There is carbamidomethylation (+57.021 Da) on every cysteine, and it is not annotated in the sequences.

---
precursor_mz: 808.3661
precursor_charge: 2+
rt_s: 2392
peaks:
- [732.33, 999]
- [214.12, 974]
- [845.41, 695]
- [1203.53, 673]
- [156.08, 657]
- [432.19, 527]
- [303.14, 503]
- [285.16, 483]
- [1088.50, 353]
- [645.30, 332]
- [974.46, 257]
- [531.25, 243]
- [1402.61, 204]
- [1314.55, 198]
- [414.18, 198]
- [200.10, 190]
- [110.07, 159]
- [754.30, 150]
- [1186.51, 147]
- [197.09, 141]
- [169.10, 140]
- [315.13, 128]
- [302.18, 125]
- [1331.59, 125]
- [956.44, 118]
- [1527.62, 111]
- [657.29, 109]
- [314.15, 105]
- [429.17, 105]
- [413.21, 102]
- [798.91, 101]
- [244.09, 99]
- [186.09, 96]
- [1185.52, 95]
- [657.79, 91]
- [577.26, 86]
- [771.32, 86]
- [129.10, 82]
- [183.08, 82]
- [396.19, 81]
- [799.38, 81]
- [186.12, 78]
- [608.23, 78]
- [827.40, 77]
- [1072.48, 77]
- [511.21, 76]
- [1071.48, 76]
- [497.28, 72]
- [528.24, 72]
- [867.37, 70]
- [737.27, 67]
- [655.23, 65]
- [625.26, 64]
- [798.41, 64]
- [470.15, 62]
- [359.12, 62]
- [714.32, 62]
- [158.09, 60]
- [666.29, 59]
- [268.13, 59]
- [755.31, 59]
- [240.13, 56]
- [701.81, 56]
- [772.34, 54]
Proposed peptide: VNAQDNELSNVEFH
Probability correct: 99%
Elemental formula: C68H102N20O26; Precursor mass error: -6.0 ppm; Bond coverage: 12 of 13; Protein: tRNA (uracil-5-)-methyltransferase homolog A (TRMT2A, Q8IZ69); Protein positions: 472-485; Taxon: Homo sapiens
Annotated peaks:
  110.07 immonium H
  156.08 y1
  158.09 internal NA-28
  186.09 internal NA
  186.12 a2
  197.09 b2-17
  200.10 internal AQ
  214.12 b2
  244.09 internal QD
  268.13 b3-17
  285.16 b3
  303.14 y2
  314.15 internal NAQ
  315.13 internal AQD
  359.12 internal DNE
  396.19 b4-17
  413.21 b4
  414.18 y3-18
  429.17 internal NAQD
  432.19 y3
  511.21 b5-17
  528.24 b5
  531.25 y4
  625.26 b6-17
  645.30 y5
  657.29 y11-18^2
  657.79 y11-17^2
  666.29 y11^2
  701.81 y12^2
  714.32 y6-18
  732.33 y6
  754.30 b7-17
  771.32 b7
  827.40 y7-18
  845.41 y7
  867.37 b8-17
  956.44 y8-18
  974.46 y8
  1071.48 y9-17
  1072.48 y9-17+i
  1088.50 y9
  1185.52 y10-18
  1186.51 y10-17
  1203.53 y10
  1314.55 y11-17
  1331.59 y11
  1402.61 y12

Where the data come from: Source organism: Homo sapiens. Which fragmentation method? HCD.